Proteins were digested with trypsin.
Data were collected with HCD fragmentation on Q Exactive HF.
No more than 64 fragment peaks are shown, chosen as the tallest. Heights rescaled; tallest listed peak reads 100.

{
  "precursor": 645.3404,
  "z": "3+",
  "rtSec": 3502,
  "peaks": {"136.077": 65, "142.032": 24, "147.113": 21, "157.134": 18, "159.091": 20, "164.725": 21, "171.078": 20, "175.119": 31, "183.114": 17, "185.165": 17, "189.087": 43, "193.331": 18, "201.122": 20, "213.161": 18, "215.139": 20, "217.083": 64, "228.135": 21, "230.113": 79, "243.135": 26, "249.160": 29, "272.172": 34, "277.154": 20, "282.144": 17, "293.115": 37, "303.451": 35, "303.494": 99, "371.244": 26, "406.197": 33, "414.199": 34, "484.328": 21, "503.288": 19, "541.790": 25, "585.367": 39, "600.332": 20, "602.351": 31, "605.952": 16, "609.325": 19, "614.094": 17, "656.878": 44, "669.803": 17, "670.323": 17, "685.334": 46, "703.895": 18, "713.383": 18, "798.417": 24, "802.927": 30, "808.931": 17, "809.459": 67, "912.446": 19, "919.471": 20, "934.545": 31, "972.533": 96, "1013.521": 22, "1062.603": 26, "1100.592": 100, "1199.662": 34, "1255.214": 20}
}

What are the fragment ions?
{"1100.59": "y9", "972.53": "y8", "809.46": "y7", "136.08": "imm Y", "217.08": "b2", "656.88": "y11++", "189.09": "a2", "585.37": "y5", "293.12": "internal YE", "272.17": "y2", "1199.66": "y10", "406.20": "internal LYE", "175.12": "y1", "802.93": "y13++", "249.16": "internal LY-CO", "243.14": "internal EL", "371.24": "y3", "541.79": "y9-H2O++", "228.14": "internal VQ", "484.33": "y4", "277.15": "internal LY", "600.33": "y10++", "215.14": "internal TI", "213.16": "internal LV", "185.17": "internal LV-CO"}

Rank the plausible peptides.
TDLYELVQYSHTIVPR
Reliability: 99%

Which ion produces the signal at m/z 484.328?
m/z 484.328 is identified as y4, representing the last 4 residues (IVPR), charge 1+.

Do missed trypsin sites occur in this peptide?
None present.

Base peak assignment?
m/z: 1100.592 | Ion: y9 | Description: the last 9 residues (QYSHTIVPR), charge 1+

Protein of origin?
RE65032p (Q6AWP5), residues 125 to 140; the same sequence is also encoded elsewhere (other genes: 1).